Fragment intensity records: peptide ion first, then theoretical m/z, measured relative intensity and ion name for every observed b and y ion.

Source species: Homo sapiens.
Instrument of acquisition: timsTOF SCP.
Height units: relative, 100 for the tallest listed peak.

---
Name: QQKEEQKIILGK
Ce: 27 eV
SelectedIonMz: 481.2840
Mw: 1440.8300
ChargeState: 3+
Mz: [317.218, 400.274, 430.302, 514.262, 543.386, 643.305, 671.481, 771.363]
height: [87.7, 54.7, 86.8, 52.8, 100.0, 58.5, 8.5, 49.0]
ion: ["y3", "y7++", "y4", "b4", "y5", "b5", "y6", "b6"]

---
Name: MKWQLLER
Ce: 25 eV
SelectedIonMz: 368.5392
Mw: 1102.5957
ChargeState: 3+
Mz: [260.143, 304.162, 417.246, 446.222, 530.330, 574.281, 658.388, 844.468]
height: [49.7, 100.0, 39.1, 27.1, 47.7, 15.9, 23.2, 25.8]
ion: ["b2", "y2", "y3", "b3", "y4", "b4", "y5", "y6"]

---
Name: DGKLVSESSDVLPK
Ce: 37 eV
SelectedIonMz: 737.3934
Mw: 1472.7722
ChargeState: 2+
Mz: [244.166, 301.151, 357.250, 414.235, 456.318, 513.303, 571.345, 600.335, 658.377, 729.378, 745.409, 816.410, 874.452, 903.442, 961.484, 1018.469, 1060.552, 1117.537, 1173.636, 1230.621]
height: [67.8, 46.0, 35.6, 100.0, 53.5, 50.0, 23.6, 20.1, 17.2, 34.5, 27.0, 57.5, 34.5, 5.2, 37.9, 23.0, 30.5, 20.7, 5.7, 16.7]
ion: ["y2", "b3", "y3", "b4", "y4", "b5", "y5", "b6", "y6", "b7", "y7", "b8", "y8", "b9", "y9", "b10", "y10", "b11", "y11", "b12"]

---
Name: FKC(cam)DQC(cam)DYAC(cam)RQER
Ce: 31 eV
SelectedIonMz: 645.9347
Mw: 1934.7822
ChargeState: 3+
Mz: [276.171, 410.198, 432.220, 436.201, 491.730, 551.228, 588.321, 629.259, 679.287, 693.288, 750.801, 752.792, 830.817, 894.864, 982.452]
height: [54.2, 42.3, 32.7, 48.2, 100.0, 30.3, 56.0, 55.4, 6.0, 47.0, 75.6, 29.2, 100.0, 36.9, 27.4]
ion: ["b2", "y6++", "y3", "b3", "y7++", "b4", "y4", "y9++", "b5", "y10++", "y11++", "b11++", "y12++", "y13++", "y7"]

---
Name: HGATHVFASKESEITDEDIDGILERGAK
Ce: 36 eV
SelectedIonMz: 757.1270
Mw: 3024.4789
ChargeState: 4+
Mz: [252.619, 266.125, 275.171, 302.154, 337.203, 367.172, 375.688, 411.206, 422.256, 431.272, 454.722, 479.769, 504.231, 518.770, 536.311, 560.315, 583.291, 603.300, 658.346, 673.399, 691.328, 715.860, 747.870, 750.368, 766.384, 786.483, 798.394, 821.405, 822.926, 843.505, 855.908, 908.437, 930.963, 958.532, 977.943, 995.484, 1059.532, 1071.616, 1103.048, 1212.100]
height: [100.0, 13.1, 46.4, 53.6, 54.9, 34.6, 59.5, 41.8, 54.9, 39.9, 41.2, 43.1, 54.9, 25.5, 42.5, 37.9, 51.6, 25.5, 32.0, 35.9, 58.8, 59.5, 36.6, 71.9, 70.6, 27.4, 18.3, 30.7, 49.0, 36.6, 29.4, 26.8, 24.8, 14.4, 37.9, 53.6, 15.0, 13.1, 43.1, 43.1]
ion: ["b5++", "b3", "y3", "b6++", "y6++", "b4", "b7++", "b8++", "y8++", "y4", "b9++", "y9++", "b5", "b10++", "y10++", "y5", "b11++", "b6", "y12++", "y6", "b13++", "y13++", "b14++", "b7", "y14++", "y7", "b15++", "b8", "y15++", "y8", "b16++", "b9", "y17++", "y9", "b18++", "y18++", "y19++", "y10", "y20++", "y22++"]

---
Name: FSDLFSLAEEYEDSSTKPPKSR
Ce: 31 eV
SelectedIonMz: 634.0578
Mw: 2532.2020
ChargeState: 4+
Mz: [235.108, 292.679, 350.135, 390.246, 450.767, 463.219, 487.299, 494.283, 551.796, 584.352, 616.318, 697.319, 697.849, 712.446, 762.370, 826.892, 862.410, 881.440, 900.526, 1010.483]
height: [53.2, 41.3, 53.2, 7.9, 61.1, 7.1, 100.0, 31.7, 42.1, 81.7, 79.3, 39.7, 60.3, 38.1, 76.2, 65.1, 50.8, 28.6, 23.8, 9.5]
ion: ["b2", "y5++", "b3", "y3", "y8++", "b4", "y4", "y9++", "y10++", "y5", "y11++", "b6", "y12++", "y6", "y13++", "y14++", "y15++", "b8", "y8", "b9"]

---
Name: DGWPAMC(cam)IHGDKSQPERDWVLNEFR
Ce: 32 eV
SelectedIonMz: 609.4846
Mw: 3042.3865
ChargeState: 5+
Mz: [283.140, 322.187, 359.135, 451.230, 527.225, 565.273, 617.820, 678.357, 682.341, 730.868, 777.425, 794.897, 838.413, 902.460, 959.974, 963.505, 988.485, 1057.014]
height: [21.9, 100.0, 22.3, 19.5, 17.7, 21.4, 28.4, 47.4, 26.5, 40.9, 17.2, 37.2, 29.8, 15.3, 20.9, 25.1, 25.1, 24.2]
ion: ["y4++", "y2", "b3", "y3", "b5", "y4", "y9++", "y5", "y10++", "y11++", "y6", "y12++", "y13++", "y14++", "y15++", "y7", "y16++", "y17++"]

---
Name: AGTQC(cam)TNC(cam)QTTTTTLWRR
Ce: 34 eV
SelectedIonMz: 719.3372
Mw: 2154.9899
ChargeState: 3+
Mz: [230.114, 331.220, 358.172, 416.743, 467.267, 517.791, 518.203, 568.315, 619.250, 630.383, 632.344, 712.359, 731.431, 733.293, 769.381, 819.904, 832.479, 899.920, 933.526, 963.949, 1014.473, 1034.574]
height: [46.4, 43.2, 48.8, 52.8, 96.0, 34.4, 47.2, 67.2, 51.2, 28.0, 74.4, 100.0, 20.0, 27.2, 43.2, 88.0, 34.4, 48.0, 57.6, 54.4, 51.2, 58.4]
ion: ["b3", "y2", "b4", "y6++", "y7++", "y8++", "b5", "y9++", "b6", "y4", "y10++", "y11++", "y5", "b7", "y12++", "y13++", "y6", "y14++", "y7", "y15++", "y16++", "y8"]

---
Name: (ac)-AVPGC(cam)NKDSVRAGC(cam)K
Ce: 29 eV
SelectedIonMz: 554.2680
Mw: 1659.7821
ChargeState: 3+
Mz: [364.165, 510.766, 567.788, 591.303, 647.803, 676.314, 677.830, 690.372, 724.840, 777.404, 892.431]
height: [92.6, 54.7, 85.3, 30.5, 50.5, 48.4, 11.6, 64.2, 100.0, 21.1, 80.0]
ion: ["y3", "y9++", "y10++", "y5", "y11++", "y12++", "b13++", "y6", "y13++", "y7", "y8"]

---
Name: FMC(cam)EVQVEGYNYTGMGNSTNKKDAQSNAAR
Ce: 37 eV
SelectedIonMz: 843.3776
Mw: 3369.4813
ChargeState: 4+
Mz: [279.116, 439.147, 480.746, 518.268, 544.794, 568.189, 646.327, 667.258, 717.364, 781.388, 795.316, 832.391, 875.418, 894.385, 925.942, 960.486, 1007.474, 1023.427, 1064.495, 1080.449, 1088.581, 1352.623]
height: [51.8, 100.0, 51.8, 23.7, 54.4, 62.3, 72.8, 26.3, 60.5, 52.6, 46.5, 8.8, 87.7, 24.6, 98.2, 34.2, 43.0, 9.6, 57.9, 29.8, 33.3, 44.7]
ion: ["b2", "b3", "y9++", "y5", "y10++", "b4", "y6", "b5", "y7", "y15++", "b6", "y8", "y17++", "b7", "y18++", "y9", "y19++", "b8", "y20++", "b9", "y10", "y25++"]

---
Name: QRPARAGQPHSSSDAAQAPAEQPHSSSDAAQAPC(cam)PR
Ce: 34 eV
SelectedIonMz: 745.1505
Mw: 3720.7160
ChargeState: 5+
Mz: [265.131, 529.255, 600.292, 728.351, 738.359, 773.877, 799.388, 809.396, 873.425, 953.429, 1159.516]
height: [100.0, 61.3, 39.6, 45.9, 26.1, 41.4, 48.7, 61.3, 21.6, 62.2, 45.0]
ion: ["y4++", "y4", "y5", "y6", "b14++", "b15++", "y7", "b16++", "b17++", "y18++", "y11"]

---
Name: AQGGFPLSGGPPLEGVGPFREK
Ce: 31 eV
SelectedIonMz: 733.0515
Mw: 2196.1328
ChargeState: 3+
Mz: [200.103, 257.124, 276.155, 314.146, 432.257, 461.214, 558.267, 614.838, 663.364, 671.351, 676.378, 691.875, 720.386, 733.399, 763.902, 820.444, 868.970, 889.489, 942.504, 999.526, 1018.532]
height: [93.6, 67.9, 22.9, 22.0, 22.0, 68.8, 89.9, 8.3, 54.2, 8.3, 44.0, 89.0, 80.7, 79.8, 36.7, 48.6, 82.6, 8.3, 35.8, 100.0, 8.3]
ion: ["b2", "b3", "y2", "b4", "y3", "b5", "b6", "y11++", "y12++", "b7", "y5", "y13++", "y14++", "y6", "y15++", "y16++", "y17++", "y8", "y18++", "y20++", "y9"]